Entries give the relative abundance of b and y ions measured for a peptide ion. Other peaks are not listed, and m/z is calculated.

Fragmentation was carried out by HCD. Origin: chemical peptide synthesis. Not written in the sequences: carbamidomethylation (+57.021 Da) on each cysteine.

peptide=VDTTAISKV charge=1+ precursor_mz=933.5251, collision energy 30
246.181=2400 [y2]
316.150=900 [b3]
333.213=5698 [y3]
446.297=3799 [y4]
488.235=10000 [b5]
517.334=1400 [y5]
601.319=3899 [b6]
618.382=900 [y6]
688.351=1200 [b7]
719.430=2500 [y7]
816.446=1000 [b8]
834.457=900 [y8]

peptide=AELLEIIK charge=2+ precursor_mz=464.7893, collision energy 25
147.113=700 [y1]
201.087=6299 [b2]
260.197=500 [y2]
314.171=1000 [b3]
364.749=700 [y6^2]
373.281=500 [y3]
427.255=100 [b4]
502.324=1500 [y4]
556.298=200 [b5]
615.408=3501 [y5]
669.382=200 [b6]
728.492=10000 [y6]
857.534=600 [y7]

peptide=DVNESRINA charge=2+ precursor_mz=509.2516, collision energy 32
204.098=500 [y2]
215.103=1899 [b2]
317.182=100 [y3]
329.146=600 [b3]
458.188=200 [b4]
473.283=500 [y4]
560.315=4199 [y5]
689.358=2700 [y6]
701.321=900 [b6]
803.401=10000 [y7]

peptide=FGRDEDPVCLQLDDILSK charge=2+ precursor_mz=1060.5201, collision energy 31
147.113=1300 [y1]
234.145=3999 [y2]
347.229=2100 [y3]
460.313=1600 [y4]
538.727=800 [b9^2]
575.340=1000 [y5]
595.269=800 [b10^2]
605.268=700 [b5]
659.298=900 [b11^2]
690.367=800 [y6]
715.840=500 [b12^2]
720.295=10000 [b6]
773.354=400 [b13^2]
803.451=700 [y7]
830.867=1400 [b14^2]
887.409=500 [b15^2]
916.416=2300 [b8]
931.509=400 [y8]
1076.447=1100 [b9]
1189.531=1600 [b10]
1204.624=600 [y10]
1317.589=1000 [b11]
1400.745=2300 [y12]
1430.673=400 [b12]
1545.700=600 [b13]
1660.727=1801 [b14]
1773.811=600 [b15]

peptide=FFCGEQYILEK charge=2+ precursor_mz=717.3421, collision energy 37
147.113=5601 [y1]
276.155=5498 [y2]
295.144=3799 [b2]
389.239=10000 [y3]
455.175=1400 [b3]
502.324=5498 [y4]
512.196=200 [b4]
570.274=300 [y9^2]
641.239=100 [b5]
665.387=3701 [y5]
769.297=300 [b6]
793.445=1400 [y6]
922.488=900 [y7]
979.509=3999 [y8]
1139.540=2600 [y9]
1286.609=300 [y10]

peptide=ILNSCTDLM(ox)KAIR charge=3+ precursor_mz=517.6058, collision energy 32
175.119=1899 [y1]
227.175=2900 [b2]
288.203=900 [y2]
317.689=200 [y5^2]
341.218=400 [b3]
359.240=1700 [y3]
374.231=500 [y6^2]
431.744=200 [y7^2]
482.268=700 [y8^2]
487.335=1500 [y4]
562.284=2600 [y9^2]
596.789=900 [b10^2]
605.800=5898 [y10^2]
634.370=1000 [y5]
662.821=10000 [y11^2]
719.363=3701 [y12^2]
747.455=1300 [y6]
862.482=1500 [y7]
963.529=2600 [y8]
1123.560=900 [y9]
1210.592=500 [y10]

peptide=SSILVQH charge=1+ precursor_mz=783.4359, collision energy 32
156.077=8501 [y1]
284.135=3799 [y2]
288.155=7798 [b3]
383.204=3401 [y3]
401.239=10000 [b4]
496.288=1600 [y4]
500.308=1899 [b5]

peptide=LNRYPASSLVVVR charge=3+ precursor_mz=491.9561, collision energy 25
175.119=500 [y1]
228.134=200 [b2]
236.666=700 [y4^2]
274.153=300 [b4^2]
274.187=1100 [y2]
293.208=500 [y5^2]
322.679=1300 [b5^2]
336.724=200 [y6^2]
358.198=1801 [b6^2]
373.256=5601 [y3]
380.240=200 [y7^2]
384.235=200 [b3]
401.714=800 [b7^2]
445.230=1400 [b8^2]
464.285=300 [y9^2]
472.324=10000 [y4]
501.772=1000 [b9^2]
547.299=1100 [b4]
551.306=300 [b10^2]
585.408=2600 [y5]
623.867=500 [y11^2]
672.440=2200 [y6]
680.888=1300 [y12^2]
715.389=1801 [b6]
759.472=2800 [y7]
802.421=1000 [b7]
830.509=500 [y8]
889.453=2000 [b8]
1002.537=1000 [b9]